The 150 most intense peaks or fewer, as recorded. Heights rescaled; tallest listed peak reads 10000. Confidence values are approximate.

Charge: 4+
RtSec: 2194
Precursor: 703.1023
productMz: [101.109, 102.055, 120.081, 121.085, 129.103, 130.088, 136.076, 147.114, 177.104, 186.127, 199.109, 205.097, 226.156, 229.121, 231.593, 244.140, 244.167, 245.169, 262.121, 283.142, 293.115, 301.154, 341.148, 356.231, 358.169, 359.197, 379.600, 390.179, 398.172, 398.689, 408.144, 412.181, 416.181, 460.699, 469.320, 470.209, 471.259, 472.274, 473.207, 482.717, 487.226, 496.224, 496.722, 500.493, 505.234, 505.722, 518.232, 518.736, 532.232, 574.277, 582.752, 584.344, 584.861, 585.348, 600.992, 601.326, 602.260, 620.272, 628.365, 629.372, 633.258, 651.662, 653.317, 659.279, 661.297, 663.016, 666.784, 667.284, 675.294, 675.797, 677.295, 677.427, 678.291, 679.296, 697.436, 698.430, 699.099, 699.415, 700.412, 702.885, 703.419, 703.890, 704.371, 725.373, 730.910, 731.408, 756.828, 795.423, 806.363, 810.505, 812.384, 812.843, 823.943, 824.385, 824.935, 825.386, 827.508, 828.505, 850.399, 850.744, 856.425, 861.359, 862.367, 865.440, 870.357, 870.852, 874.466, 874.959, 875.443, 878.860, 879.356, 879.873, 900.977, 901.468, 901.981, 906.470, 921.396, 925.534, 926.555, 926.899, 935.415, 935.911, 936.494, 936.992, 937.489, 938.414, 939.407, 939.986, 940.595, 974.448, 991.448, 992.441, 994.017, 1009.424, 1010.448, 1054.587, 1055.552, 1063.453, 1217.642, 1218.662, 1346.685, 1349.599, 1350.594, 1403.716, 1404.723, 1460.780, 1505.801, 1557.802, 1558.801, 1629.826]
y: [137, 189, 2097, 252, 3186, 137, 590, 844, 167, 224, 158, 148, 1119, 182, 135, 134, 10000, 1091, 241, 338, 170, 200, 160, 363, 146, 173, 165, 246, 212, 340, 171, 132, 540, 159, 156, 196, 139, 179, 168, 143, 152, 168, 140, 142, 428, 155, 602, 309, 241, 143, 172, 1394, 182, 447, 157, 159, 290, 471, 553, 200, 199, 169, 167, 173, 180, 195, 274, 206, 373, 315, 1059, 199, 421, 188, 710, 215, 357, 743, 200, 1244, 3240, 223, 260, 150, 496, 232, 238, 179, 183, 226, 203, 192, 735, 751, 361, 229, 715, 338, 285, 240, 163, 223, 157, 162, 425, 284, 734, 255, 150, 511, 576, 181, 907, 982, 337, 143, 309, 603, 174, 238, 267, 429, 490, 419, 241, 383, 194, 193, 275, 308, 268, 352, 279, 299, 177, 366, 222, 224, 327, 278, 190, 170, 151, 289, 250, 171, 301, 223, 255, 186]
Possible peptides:
  DGKDGFGFNAAT[Dehydrated]GEYEDLIKAGVIDPK - 65%
Interpreted peaks: 101.109 -> immonium K, 102.055 -> immonium E, 120.081 -> immonium F, 121.085 -> immonium F 13C, 129.103 -> y1-H2O, 130.088 -> y1-NH3, 136.076 -> immonium Y, 147.114 -> y1, 177.104 -> GF-CO internal, 205.097 -> GF internal, 226.156 -> y2-H2O, 229.121 -> DL internal, 244.167 -> y2, 245.169 -> y2 13C, 262.121 -> FN internal, 283.142 -> b3-H2O, 293.115 -> EY internal, 301.154 -> b3, 341.148 -> AT[Dehydrated]GE internal, 356.231 -> KAGV internal, 359.197 -> y3, 390.179 -> GFNA internal, 398.172 -> b4-H2O, 408.144 -> YED internal, 416.181 -> b4, 460.699 -> b9-H2O++, 472.274 -> y4, 473.207 -> b5, 496.224 -> b10-H2O++, 496.722 -> b10-H2O++ 13C, 505.234 -> b10++, 532.232 -> b11-NH3++, 584.861 -> y11++, 600.992 -> y17+++, 601.326 -> y17+++ 13C, 602.260 -> b6-H2O, 620.272 -> b6, 628.365 -> y6, 629.372 -> y6 13C, 659.279 -> b7-H2O, 666.784 -> b14-NH3++, 667.284 -> b14-NH3++ 13C, 675.294 -> b14++, 675.797 -> b14++ 13C, 677.295 -> b7, 699.415 -> y7, 700.412 -> y7 13C, 730.910 -> y13++, 731.408 -> y13++ 13C, 756.828 -> b15++, 795.423 -> y14++, 806.363 -> b8-H2O, 812.843 -> b16-NH3++, 823.943 -> y15++, 827.508 -> y8, 828.505 -> y8 13C, 865.440 -> y16++, 870.357 -> b17-NH3++, 870.852 -> b17-NH3++ 13C, 878.860 -> b17++, 879.356 -> b17++ 13C, 900.977 -> y17++, 921.396 -> b9-NH3, 935.415 -> b18++, 935.911 -> b18++ 13C, 936.494 -> y18++, 936.992 -> y18++ 13C, 937.489 -> y18++ 13C2, 938.414 -> b9, 940.595 -> y9, 991.448 -> b10-H2O, 1009.424 -> b10, 1063.453 -> b11-NH3, 1349.599 -> b14, 1350.594 -> b14 13C, 1460.780 -> y13, 1629.826 -> y15-NH3

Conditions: Sample conditions: material: cells; genotype: wild type; treatment: electron donor: ethanol; dose: 20 mM; medium: sulfate basal medium with cobalt and vitamin B12; time: mid-exponential phase. Enzyme used for proteolysis: trypsin. Fragment spectra were generated by HCD and measured on Orbitrap Exploris 480.